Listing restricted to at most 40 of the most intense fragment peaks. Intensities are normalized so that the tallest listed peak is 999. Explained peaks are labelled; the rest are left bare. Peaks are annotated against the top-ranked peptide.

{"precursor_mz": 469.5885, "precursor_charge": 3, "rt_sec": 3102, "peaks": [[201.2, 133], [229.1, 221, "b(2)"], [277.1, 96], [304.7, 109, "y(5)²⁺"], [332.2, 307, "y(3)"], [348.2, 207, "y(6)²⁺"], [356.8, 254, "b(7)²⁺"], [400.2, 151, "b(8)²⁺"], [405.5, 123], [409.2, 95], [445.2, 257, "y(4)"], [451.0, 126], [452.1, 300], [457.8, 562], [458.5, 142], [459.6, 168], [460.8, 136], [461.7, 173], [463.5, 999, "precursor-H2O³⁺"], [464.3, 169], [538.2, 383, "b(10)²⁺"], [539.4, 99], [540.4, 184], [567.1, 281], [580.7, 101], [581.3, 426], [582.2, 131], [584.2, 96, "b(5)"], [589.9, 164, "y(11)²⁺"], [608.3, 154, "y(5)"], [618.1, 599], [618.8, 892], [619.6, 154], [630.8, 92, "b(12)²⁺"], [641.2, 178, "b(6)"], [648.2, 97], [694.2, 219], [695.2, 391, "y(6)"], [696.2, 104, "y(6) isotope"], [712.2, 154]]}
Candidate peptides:
  VELIEGASYLGQK | 99%
Precursor error: -1.2 ppm
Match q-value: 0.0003

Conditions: Digestion enzyme: trypsin. Tandem mass spectra were obtained by CID. Fragment m/z values are accurate only to about 0.5.